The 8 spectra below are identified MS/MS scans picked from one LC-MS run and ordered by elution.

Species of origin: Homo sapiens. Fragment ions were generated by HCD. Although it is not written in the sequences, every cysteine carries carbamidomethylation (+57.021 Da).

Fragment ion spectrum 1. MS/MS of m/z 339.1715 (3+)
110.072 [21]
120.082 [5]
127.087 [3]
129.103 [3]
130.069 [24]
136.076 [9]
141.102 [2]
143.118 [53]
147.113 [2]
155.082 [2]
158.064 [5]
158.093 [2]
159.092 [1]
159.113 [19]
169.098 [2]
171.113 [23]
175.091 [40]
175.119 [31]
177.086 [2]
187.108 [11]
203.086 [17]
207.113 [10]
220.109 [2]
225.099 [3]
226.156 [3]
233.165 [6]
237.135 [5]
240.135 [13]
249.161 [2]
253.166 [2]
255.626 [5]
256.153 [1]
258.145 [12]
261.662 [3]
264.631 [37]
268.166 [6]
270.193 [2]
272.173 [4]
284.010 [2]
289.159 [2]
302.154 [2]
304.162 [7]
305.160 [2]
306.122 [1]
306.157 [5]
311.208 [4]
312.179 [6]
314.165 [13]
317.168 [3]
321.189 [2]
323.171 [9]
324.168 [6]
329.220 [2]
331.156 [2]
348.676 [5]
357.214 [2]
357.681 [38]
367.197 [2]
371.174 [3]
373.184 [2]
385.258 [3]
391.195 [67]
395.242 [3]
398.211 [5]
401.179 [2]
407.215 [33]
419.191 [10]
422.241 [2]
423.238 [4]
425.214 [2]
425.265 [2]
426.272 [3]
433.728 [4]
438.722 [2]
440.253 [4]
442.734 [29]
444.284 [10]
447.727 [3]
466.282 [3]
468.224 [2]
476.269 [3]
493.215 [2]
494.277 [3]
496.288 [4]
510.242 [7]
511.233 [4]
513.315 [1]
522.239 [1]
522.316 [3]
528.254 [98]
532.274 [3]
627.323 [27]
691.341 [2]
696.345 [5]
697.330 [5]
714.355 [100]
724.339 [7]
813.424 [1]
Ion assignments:
110.072  immonium H
143.118  int(AV-CO)
158.093  y1-NH3
159.113  int(VS-CO)
169.098  int(VS-H2O)
171.113  int(AV)
175.091  a2
175.119  y1
187.108  int(VS)
203.086  b2
225.099  int(HS)
237.135  int(VH)
240.135  int(AVS-H2O)
255.626  y4-H2O++
258.145  int(AVS)
264.631  y4++
302.154  b3
304.162  y2
305.160  y5-H2O++
306.157  int(SVH-H2O)
314.165  y5++
324.168  int(SVH)
348.676  y6-H2O++
357.214  int(AVSV)
357.681  y6++
371.174  b4-H2O
373.184  y3-H2O
391.195  y3
398.211  y7-H2O++
407.215  y7++
423.238  int(VSVH)
433.728  y8-H2O++
442.734  y8++
510.242  y4-H2O
511.233  y4-NH3
528.254  y4
627.323  y5
696.345  y6-H2O
697.330  y6-NH3
714.355  y6
813.424  y7
Potential peptides:
1. MAVSVHSER, 0.99
Monoisotopic mass: 1014.4917 Da

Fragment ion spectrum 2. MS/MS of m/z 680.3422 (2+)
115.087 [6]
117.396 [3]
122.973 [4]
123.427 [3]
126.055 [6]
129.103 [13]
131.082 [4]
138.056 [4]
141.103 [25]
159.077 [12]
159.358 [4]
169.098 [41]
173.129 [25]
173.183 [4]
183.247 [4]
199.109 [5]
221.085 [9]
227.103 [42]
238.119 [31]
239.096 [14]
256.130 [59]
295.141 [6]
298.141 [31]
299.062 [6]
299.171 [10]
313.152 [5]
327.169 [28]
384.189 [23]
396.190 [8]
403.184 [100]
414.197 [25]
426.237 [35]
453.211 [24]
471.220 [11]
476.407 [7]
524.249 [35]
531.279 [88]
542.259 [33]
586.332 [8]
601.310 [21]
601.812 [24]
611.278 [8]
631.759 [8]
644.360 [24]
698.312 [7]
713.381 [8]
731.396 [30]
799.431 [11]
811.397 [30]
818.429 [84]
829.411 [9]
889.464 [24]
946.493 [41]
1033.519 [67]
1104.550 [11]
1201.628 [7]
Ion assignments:
131.082  a2
141.103  int(PA-CO)
159.077  b2
169.098  int(PA)
199.109  int(PE-CO)
227.103  int(PE)
238.119  b3-H2O
256.130  b3
298.141  int(PEA)
299.171  a4
313.152  int(PASG)
327.169  b4
384.189  int(PASGA)
396.190  b5-H2O
403.184  y4
414.197  b5
426.237  int(KPEA)
453.211  b6-H2O
471.220  b6
524.249  b7-H2O
531.279  y5
542.259  b7
601.310  y13++
601.812  y13++ 13C
611.278  b8-H2O
644.360  y6
698.312  b9-H2O
713.381  y7-H2O
731.396  y7
811.397  b10-H2O
818.429  y8
829.411  b10
889.464  y9
946.493  y10
1033.519  y11
1104.550  y12
Potential peptides:
1. ASPASGASSIKPEAS, 0.99
Monoisotopic mass: 1358.6678 Da

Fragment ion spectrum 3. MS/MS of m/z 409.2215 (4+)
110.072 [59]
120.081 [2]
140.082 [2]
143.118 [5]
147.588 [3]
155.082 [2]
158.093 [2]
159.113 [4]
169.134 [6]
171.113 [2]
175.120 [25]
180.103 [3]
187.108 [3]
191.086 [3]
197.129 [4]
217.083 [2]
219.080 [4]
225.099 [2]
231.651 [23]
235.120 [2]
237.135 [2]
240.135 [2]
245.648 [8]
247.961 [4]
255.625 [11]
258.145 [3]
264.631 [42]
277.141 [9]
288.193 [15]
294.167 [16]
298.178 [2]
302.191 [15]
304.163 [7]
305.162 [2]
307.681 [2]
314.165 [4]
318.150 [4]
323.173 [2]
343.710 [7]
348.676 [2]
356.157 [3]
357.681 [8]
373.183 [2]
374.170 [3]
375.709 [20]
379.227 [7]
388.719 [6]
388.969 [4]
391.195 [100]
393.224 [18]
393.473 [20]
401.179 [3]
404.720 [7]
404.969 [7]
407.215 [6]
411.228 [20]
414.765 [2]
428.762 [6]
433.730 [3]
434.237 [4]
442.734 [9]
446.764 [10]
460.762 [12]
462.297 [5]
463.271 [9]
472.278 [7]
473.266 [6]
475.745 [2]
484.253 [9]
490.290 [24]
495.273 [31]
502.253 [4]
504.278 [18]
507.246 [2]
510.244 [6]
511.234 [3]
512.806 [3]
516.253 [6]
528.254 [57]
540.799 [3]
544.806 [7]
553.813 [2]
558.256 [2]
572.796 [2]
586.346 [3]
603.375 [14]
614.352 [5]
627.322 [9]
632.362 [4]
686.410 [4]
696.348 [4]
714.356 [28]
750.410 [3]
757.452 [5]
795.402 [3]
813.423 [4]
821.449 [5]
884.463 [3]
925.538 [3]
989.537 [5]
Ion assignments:
110.072  immonium H
143.118  int(AV-CO)
147.588  b2++
158.093  y1-NH3
169.134  int(PV-CO)
171.113  int(AV)
175.120  y1
187.108  b3-H2O++
191.086  int(M[Oxidation]A-CO)
197.129  int(PV)
217.083  int(SE)
219.080  int(M[Oxidation]A)
225.099  int(HS)
237.135  b4-NH3++
240.135  int(AVS-H2O)
245.648  b4++
255.625  y4-H2O++
258.145  int(AVS)
264.631  y4++
277.141  b2-NH3
294.167  b2
302.191  b5++
304.163  y2
305.162  y5-H2O++
314.165  y5++
318.150  int(M[Oxidation]AV)
348.676  y6-H2O++
357.681  y6++
373.183  y3-H2O
374.170  y3-NH3
375.709  b6++
391.195  y3
393.224  precursor-CH4SO++++
393.473  precursor-CH4SO++++ 13C
404.720  precursor-H2O++++
404.969  precursor-NH3++++
407.215  y7++
411.228  b7++
433.730  y8-H2O++
442.734  y8++
460.762  b8++
462.297  a4
472.278  b4-H2O
473.266  b4-NH3
484.253  y9-CH4SO++
490.290  b4
495.273  b9-H2O++
504.278  b9++
507.246  y9-H2O++
510.244  y4-H2O
516.253  y9++
528.254  y4
540.799  y10-CH4SO++
544.806  b10-H2O++
553.813  b10++
572.796  y10++
586.346  b5-NH3
603.375  b5
627.322  y5
686.410  b6-CH4SO
696.348  y6-H2O
714.356  y6
750.410  b6
757.452  b7-CH4SO
813.423  y7
821.449  b7
884.463  y8
989.537  b9-H2O
Potential peptides:
1. HRPVLM[Oxidation]AVSVHSER, 0.99
Monoisotopic mass: 1632.8518 Da

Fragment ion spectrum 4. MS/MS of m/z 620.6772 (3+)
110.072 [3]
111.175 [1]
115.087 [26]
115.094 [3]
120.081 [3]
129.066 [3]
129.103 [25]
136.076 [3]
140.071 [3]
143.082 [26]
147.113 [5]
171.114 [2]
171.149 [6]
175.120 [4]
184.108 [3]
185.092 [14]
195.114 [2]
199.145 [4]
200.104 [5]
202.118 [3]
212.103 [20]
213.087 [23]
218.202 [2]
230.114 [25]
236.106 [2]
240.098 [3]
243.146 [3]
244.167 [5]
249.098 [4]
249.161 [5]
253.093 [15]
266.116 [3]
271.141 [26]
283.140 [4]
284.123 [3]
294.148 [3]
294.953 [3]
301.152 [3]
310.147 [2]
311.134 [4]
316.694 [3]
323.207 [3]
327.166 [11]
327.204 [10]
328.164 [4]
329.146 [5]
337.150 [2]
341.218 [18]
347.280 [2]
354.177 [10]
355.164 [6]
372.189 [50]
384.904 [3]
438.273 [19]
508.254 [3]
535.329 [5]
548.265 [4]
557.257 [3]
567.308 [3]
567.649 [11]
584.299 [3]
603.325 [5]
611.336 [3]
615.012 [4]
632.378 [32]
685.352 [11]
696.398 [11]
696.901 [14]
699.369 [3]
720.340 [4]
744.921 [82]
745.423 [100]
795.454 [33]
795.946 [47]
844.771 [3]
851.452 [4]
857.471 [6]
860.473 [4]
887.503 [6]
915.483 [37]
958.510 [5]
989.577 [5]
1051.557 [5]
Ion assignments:
115.087  a2
129.103  y1-H2O
143.082  b2
147.113  y1
171.114  y3++
185.092  int(PS)
195.114  int(PP)
200.104  int(AQ)
202.118  int(QT-CO)
212.103  int(QT-H2O)
230.114  int(QT)
243.146  a3
244.167  y2
271.141  b3
283.140  int(AQT-H2O)
301.152  int(AQT)
316.694  y6++
323.207  y3-H2O
327.166  int(QTP)
341.218  y3
354.177  b4-H2O
355.164  b4-NH3
372.189  b4
438.273  y4
535.329  y5
632.378  y6
696.398  y14++
696.901  y14++ 13C
744.921  y15++
745.423  y15++ 13C
795.454  y16++
887.503  y9
Potential peptides:
1. AAQTPPRPGPPSAPPPPPK, 0.99
Monoisotopic mass: 1859.0054 Da

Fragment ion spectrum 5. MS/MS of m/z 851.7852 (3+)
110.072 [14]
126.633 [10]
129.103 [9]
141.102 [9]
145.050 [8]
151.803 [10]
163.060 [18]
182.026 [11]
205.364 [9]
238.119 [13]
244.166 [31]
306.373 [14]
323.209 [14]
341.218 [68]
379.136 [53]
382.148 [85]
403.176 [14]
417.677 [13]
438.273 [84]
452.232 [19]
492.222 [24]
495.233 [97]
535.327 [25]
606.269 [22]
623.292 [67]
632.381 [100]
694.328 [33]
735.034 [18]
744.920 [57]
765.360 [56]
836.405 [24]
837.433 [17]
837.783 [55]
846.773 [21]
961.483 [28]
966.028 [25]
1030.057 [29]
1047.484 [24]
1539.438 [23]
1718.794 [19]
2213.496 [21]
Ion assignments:
110.072  immonium H
129.103  y1-H2O
244.166  y2
323.209  y3-H2O
341.218  y3
382.148  b4
438.273  y4
495.233  b5
535.327  y5
606.269  b6-NH3
623.292  b6
632.381  y6
694.328  b7
744.920  y15++
765.360  b8
836.405  b9
961.483  b20++
966.028  y20++
1030.057  y21++
Potential peptides:
1. [Carbamyl]-GGSHLQAAAQTPPRPGPPSAPPPPPK, 0.90
Monoisotopic mass: 2552.3248 Da

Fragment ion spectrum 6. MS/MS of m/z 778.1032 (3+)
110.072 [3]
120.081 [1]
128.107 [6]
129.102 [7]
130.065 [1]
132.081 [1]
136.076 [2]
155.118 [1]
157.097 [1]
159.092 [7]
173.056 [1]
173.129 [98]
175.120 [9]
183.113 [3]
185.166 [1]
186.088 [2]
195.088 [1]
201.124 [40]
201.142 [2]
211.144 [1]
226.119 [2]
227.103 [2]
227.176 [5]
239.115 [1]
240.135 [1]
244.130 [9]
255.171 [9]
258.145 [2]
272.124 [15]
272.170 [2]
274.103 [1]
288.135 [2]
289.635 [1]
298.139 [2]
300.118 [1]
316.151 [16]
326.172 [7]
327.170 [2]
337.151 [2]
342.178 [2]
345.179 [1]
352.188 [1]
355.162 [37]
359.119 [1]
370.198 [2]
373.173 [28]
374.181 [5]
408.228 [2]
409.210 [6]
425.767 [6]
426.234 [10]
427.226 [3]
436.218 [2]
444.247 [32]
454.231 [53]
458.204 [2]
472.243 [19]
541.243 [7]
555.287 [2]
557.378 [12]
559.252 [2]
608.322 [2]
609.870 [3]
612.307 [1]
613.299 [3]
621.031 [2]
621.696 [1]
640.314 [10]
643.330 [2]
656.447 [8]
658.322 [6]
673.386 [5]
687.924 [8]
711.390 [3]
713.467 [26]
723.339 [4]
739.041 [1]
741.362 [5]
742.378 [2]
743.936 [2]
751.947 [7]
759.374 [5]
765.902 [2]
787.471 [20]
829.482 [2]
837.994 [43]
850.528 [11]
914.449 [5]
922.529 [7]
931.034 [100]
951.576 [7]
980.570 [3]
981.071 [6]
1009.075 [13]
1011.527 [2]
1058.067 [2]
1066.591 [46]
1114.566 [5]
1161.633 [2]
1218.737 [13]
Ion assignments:
110.072  immonium H
129.102  int(GV-CO)
157.097  int(GV)
159.092  immonium W
173.056  int(DG)
173.129  a2
175.120  y1
183.113  b2-H2O
195.088  int(HG)
201.124  b2
239.115  int(TH)
272.124  int(VDG)
288.135  int(WT)
298.139  b3-H2O
316.151  b3
345.179  a4
355.162  b4-H2O
373.173  b4
425.767  y8++
444.247  a5
454.231  b5-H2O
458.204  int(DGVW)
472.243  b5
557.378  y5
609.870  y12++
640.314  b6-H2O
656.447  y6
658.322  b6
687.924  y13++
713.467  y7
741.362  b7-H2O
751.947  y14++
759.374  b7
787.471  y15++
829.482  y16-NH3++
837.994  y16++
850.528  y8
922.529  y17-NH3++
931.034  y17++
951.576  y9
980.570  y18++
981.071  y18++ 13C
1009.075  y19++
1066.591  y20++
1114.566  b10
1218.737  y12
Potential peptides:
1. TVDGVWTAQRPGITHGVGLVLR, 0.99
Monoisotopic mass: 2331.2811 Da

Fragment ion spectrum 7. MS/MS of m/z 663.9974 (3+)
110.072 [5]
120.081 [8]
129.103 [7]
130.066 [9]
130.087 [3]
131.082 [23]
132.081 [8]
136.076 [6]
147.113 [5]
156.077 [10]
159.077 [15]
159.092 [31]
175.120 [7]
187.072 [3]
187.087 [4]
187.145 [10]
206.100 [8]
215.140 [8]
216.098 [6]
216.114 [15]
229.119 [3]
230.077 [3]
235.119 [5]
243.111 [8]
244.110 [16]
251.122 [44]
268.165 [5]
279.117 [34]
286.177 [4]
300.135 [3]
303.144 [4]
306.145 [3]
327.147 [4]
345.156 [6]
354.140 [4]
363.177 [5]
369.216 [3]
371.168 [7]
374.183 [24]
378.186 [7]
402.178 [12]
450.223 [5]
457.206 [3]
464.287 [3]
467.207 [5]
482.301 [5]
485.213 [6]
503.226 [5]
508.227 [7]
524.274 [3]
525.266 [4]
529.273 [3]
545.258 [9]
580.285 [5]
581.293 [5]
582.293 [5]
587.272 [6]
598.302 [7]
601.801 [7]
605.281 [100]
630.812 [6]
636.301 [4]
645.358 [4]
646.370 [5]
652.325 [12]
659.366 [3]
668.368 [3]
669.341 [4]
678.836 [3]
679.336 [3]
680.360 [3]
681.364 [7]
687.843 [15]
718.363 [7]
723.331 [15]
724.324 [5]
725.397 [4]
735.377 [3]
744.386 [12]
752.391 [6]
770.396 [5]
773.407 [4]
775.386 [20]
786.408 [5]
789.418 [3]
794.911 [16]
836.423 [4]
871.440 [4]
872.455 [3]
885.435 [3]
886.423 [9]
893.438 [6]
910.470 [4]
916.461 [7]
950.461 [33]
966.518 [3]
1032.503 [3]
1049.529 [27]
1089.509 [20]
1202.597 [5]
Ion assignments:
110.072  immonium H
131.082  a2
156.077  y1
159.077  b2
159.092  immonium W
187.072  int(GE)
187.145  int(TL-CO)
215.140  int(TL)
216.098  b3
216.114  int(GW-CO)
235.119  int(PH)
243.111  y2
244.110  int(GW)
268.165  int(GLP)
286.177  int(TLA)
303.144  y5++
327.147  int(GWT-H2O)
345.156  int(GWT)
354.140  y3-NH3
363.177  int(PHQ)
371.168  y3
374.183  a4
402.178  b4
485.213  b5-H2O
503.226  b5
508.227  y4
545.258  y10++
587.272  y5-H2O
598.302  b6-H2O
601.801  y11++
605.281  y5
652.325  y12++
669.341  b7-H2O
678.836  y13-H2O++
679.336  y13-NH3++
687.843  y13++
718.363  y6
735.377  y14-H2O++
744.386  y14++
775.386  y7
794.911  y15++
885.435  y8-H2O
886.423  y8-NH3
916.461  y17++
1089.509  y10
1202.597  y11
Potential peptides:
1. SAGWTLATLGEQGLPHQSH, 0.99
Monoisotopic mass: 1988.9704 Da

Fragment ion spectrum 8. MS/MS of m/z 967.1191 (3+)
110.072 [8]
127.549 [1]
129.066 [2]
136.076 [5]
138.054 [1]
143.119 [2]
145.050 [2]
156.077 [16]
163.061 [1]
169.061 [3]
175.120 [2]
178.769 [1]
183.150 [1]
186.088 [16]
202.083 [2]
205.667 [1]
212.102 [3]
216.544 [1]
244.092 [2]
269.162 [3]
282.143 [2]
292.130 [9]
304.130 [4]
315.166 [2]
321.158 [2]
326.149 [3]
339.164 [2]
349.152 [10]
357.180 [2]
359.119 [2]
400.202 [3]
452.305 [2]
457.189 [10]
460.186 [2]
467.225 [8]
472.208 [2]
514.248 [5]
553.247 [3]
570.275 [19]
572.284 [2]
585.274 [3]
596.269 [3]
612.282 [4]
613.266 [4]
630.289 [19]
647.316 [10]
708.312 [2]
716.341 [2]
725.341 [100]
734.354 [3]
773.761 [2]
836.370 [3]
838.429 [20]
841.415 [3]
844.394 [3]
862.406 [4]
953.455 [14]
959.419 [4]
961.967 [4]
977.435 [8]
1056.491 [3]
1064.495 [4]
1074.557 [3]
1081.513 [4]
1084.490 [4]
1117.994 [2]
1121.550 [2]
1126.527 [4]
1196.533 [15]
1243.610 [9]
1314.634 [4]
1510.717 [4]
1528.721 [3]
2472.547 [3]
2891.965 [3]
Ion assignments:
110.072  immonium H
136.076  immonium Y
156.077  y1
169.061  b2-NH3
186.088  b2
202.083  int(NS)
212.102  int(PN)
244.092  int(QD)
269.162  y2
292.130  int(QY)
315.166  int(NSL)
321.158  a3
326.149  int(PNN)
349.152  b3
357.180  int(LDQ)
359.119  int(DQD)
400.202  y3
457.189  int(PNNM)
460.186  b4-NH3
472.208  int(LDQD)
514.248  y4
570.275  int(PNNMI)
630.289  b6-NH3
647.316  b6
708.312  y6-NH3
716.341  b7-H2O
725.341  y6
734.354  b7
838.429  y7
844.394  b8-H2O
862.406  b8
953.455  y8
959.419  b9-H2O
977.435  b9
1056.491  b10-H2O
1064.495  y9-NH3
1081.513  y9
1117.994  y20-NH3++
1126.527  y20++
1196.533  y10
1510.717  y13
Potential peptides:
1. GQYQGLSQDPNSLSNLDQDLPNNMIH isolated at M+1, 0.90
Monoisotopic mass: 2897.3250 Da